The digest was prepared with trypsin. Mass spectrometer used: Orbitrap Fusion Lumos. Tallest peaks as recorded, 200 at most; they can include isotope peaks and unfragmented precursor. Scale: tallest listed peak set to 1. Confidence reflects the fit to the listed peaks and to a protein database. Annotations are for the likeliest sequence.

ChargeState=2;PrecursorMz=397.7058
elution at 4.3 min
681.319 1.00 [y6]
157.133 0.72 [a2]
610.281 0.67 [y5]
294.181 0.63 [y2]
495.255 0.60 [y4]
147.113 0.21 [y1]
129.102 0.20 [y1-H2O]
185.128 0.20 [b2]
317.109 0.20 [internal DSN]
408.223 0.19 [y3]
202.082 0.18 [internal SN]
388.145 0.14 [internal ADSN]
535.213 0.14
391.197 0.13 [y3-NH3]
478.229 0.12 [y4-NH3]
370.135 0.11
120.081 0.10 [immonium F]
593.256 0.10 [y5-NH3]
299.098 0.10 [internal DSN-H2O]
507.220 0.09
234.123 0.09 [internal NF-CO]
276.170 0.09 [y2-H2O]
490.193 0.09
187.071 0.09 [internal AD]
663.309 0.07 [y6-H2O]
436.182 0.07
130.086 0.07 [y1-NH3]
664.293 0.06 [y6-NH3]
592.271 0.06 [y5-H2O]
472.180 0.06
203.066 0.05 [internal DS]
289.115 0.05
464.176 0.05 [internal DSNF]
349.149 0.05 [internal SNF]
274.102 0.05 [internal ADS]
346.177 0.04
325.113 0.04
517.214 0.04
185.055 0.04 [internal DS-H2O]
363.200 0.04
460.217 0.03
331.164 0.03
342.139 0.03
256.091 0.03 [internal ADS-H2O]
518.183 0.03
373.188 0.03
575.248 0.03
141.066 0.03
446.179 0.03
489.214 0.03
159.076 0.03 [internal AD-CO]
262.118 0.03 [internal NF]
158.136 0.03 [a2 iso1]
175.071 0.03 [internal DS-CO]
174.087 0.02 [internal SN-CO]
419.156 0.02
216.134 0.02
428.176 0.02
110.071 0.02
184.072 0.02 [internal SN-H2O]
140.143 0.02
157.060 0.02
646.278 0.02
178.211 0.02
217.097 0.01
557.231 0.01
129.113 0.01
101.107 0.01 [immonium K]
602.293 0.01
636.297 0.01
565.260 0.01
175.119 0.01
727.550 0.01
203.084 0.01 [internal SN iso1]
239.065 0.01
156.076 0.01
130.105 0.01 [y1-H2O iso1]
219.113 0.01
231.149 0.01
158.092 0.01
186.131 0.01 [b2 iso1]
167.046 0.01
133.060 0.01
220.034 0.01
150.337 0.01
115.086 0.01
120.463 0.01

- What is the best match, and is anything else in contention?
  LADSNFK
ID confidence: 99%

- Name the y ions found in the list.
  y1, y2, y3, y4, y5 and y6.